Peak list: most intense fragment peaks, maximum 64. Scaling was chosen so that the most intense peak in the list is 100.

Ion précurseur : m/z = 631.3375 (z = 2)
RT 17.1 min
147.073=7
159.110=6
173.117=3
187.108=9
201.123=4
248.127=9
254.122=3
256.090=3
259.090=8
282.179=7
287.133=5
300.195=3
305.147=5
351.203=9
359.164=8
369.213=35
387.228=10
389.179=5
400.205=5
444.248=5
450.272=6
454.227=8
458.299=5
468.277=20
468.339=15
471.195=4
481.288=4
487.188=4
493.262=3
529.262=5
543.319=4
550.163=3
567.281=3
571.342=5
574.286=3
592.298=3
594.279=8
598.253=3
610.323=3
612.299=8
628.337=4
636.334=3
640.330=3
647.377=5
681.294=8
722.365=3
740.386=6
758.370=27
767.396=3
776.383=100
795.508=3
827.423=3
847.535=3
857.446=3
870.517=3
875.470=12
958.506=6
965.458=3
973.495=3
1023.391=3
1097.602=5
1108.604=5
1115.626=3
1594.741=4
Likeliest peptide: SVVTVPSSSLGTQ
Estimated probability: 99%
Next best: none found
Modifications: none | Calculated monoisotopic mass: 1260.6561 Da | Precursor error: +3.4 ppm | Explained intensity: 61% | Order taken from the database: S1-V2, V3-T4, P6-S7, S8-L10
Annotation: 147.073 y1 +Q; 248.127 y2 +T; 305.147 y3 +G; 592.298 y6 +SSL; 776.383 y8 +PS; 875.470 y9 +V; 187.108 b2 +SV; 387.228 b4 +VT; 1115.626 b12; 287.133 y3-H2O; 574.286 y6-H2O; 758.370 y8-H2O; 857.446 y9-H2O; 958.506 y10-H2O; 369.213 b4-H2O; 468.277 b5-H2O; 1097.602 b12-H2O; 159.110 a2; 201.123 internal VT; 282.179 internal VVT-H2O; 300.195 internal VVT; 359.164 internal PSSS; 529.262 internal PSSSLG

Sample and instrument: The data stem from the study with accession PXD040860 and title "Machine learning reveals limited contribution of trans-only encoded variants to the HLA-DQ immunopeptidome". Taxonomy: Homo sapiens. Recorded for this sample: run type: fraction series; strain: IHW09093; material: HLA-homozygous B lymphoblastoid cells; medium: RPMI with 15% fetal bovine serum and sodium pyruvate; extract: HLA-DQ-bound peptides (SPVL3 antibody affinity eluate); fraction: RP-HPLC fraction 19. Enzyme: none (no digestion step). The experiment used TripleTOF 5600 as its mass spectrometer.